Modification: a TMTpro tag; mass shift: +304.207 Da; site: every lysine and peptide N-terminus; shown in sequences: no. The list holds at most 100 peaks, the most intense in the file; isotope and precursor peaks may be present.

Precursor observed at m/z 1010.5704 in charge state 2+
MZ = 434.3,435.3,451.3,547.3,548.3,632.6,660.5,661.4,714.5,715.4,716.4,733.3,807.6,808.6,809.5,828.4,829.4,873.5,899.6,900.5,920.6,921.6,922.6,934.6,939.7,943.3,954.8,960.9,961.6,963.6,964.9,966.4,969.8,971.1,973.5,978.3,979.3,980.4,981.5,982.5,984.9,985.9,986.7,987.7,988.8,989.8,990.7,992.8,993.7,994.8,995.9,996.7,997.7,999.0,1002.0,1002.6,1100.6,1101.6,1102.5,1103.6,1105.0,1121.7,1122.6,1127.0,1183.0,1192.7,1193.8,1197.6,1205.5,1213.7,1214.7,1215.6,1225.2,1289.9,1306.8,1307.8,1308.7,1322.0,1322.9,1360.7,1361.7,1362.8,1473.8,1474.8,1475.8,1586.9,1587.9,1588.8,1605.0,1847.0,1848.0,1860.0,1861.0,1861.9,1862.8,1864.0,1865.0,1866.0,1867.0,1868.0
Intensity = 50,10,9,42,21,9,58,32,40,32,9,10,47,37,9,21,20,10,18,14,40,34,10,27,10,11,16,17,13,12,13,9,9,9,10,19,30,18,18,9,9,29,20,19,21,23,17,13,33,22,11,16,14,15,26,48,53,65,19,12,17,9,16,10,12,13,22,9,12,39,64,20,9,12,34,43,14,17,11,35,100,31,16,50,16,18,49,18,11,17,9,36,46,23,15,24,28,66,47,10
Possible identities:
1. ELLFLSNANPSLLER 0.99
Mods: only the fixed ones
Molecular formula: C85[13C]7H151N21[15N]2O27
Share of listed intensity explained: 25%
Backbone bonds with an ion: 8 of 14
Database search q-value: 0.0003
Protein: Small ribosomal subunit protein mS29 (DAP3, P51398)
Peak annotations: 660.5 b3; 1100.6 y10; 434.3 b1; 807.6 b4; 547.3 b2; 714.5 y6; 920.6 b5; 1213.7 y11; 1360.7 y12; 1306.8 b9; 661.4 b3 isotope; 828.4 y7; 1586.9 y14; 899.6 y8; 1473.8 y13; 1192.7 b8; 435.3 b1 isotope; 1121.7 b7; 632.6 a3

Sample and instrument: organism=Homo sapiens. Sample conditions: strain: HEK293T; material: cultured cells; extract: AHA-labelled newly synthesized proteins, streptavidin enrichment. Protease used: trypsin. The measurements used Orbitrap Fusion Lumos as the mass spectrometer and CID for fragmentation. Expect fragment mass errors of up to 0.5 m/z.